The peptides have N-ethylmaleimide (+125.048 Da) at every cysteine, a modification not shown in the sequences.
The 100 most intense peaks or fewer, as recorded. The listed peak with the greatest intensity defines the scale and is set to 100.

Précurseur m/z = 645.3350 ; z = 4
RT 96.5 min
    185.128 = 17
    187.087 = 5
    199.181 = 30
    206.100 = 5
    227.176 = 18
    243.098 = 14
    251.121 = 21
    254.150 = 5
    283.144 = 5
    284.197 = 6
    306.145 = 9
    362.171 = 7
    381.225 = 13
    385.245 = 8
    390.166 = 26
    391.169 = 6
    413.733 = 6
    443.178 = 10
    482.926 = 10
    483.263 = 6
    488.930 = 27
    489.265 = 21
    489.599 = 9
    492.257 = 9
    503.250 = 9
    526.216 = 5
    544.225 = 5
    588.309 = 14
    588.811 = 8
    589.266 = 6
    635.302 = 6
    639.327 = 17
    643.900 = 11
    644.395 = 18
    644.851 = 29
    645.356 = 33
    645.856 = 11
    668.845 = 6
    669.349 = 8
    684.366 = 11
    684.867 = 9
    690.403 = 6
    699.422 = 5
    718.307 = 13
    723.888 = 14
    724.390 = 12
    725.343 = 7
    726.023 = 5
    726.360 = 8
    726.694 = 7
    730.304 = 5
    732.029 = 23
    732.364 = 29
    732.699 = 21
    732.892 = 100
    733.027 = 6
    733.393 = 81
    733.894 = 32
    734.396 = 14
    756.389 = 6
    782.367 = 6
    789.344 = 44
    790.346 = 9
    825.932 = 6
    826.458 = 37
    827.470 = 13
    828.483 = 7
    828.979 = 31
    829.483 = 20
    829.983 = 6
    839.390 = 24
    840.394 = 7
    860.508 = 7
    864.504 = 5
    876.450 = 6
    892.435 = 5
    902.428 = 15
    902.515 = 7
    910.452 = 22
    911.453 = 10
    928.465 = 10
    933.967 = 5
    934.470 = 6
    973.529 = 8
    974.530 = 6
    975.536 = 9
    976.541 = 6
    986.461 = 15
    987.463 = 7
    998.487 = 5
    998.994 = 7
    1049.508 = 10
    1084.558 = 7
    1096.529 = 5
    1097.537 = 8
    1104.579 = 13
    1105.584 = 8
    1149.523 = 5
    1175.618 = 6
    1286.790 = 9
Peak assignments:
y3 +PHK: 381.23
y7: 826.46
y7(2+): 413.73
y8 +F: 973.53
y12(2+): 684.37
y13(2+) +P: 732.89
y13(3+): 488.93
y14(2+) +W: 825.93
y15(2+) +T: 876.45
y16(2+) +D: 933.97
y17(2+) +E: 998.49
y19(2+) +PT: 1097.54
y19(3+): 732.03
b2 +LL: 227.18
b3 +G: 284.20
b4 +T: 385.25
b9: 928.47
y13-18(2+): 723.89
b9-18: 910.45
b10-18: 1096.53
a2: 199.18
int. PGV: 254.15
int. PTED: 443.18
int. PGVTH: 492.26
int. PTEDT: 544.23
int. PGVTHF: 639.33
int. PTEDTW: 730.30
y13(3+) iso1: 489.27
y13(3+) iso2: 489.60
y12(2+) iso1: 684.87
y13-18(2+) iso1: 724.39
y19(3+) iso1: 732.36
y19(3+) iso2: 732.70
y19(3+) iso3: 733.03
y13(2+) iso1: 733.39
y13(2+) iso2: 733.89
y13(2+) iso3: 734.40
b9-18 iso1: 911.45
y16(2+) iso1: 934.47
y8 iso1: 974.53
y17(2+) iso1: 998.99
Leading candidate: LLGTPTEDTWPGVTHFPGYKPHK
Certainty: very strong, 99%
Formula: C121H176N30O33
Monoisotopic mass: 2577.3016 Da
Backbone bonds with an ion: 12 of 22
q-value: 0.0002
Neutral mass: 2577.311 Da
Order not fixed by the main ion series: P5-T6, G12-H15, P17-K20, P21-K23

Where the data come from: Species of origin: Drosophila melanogaster. Proteolysis: trypsin. Which instrument and fragmentation? Q Exactive Plus and HCD.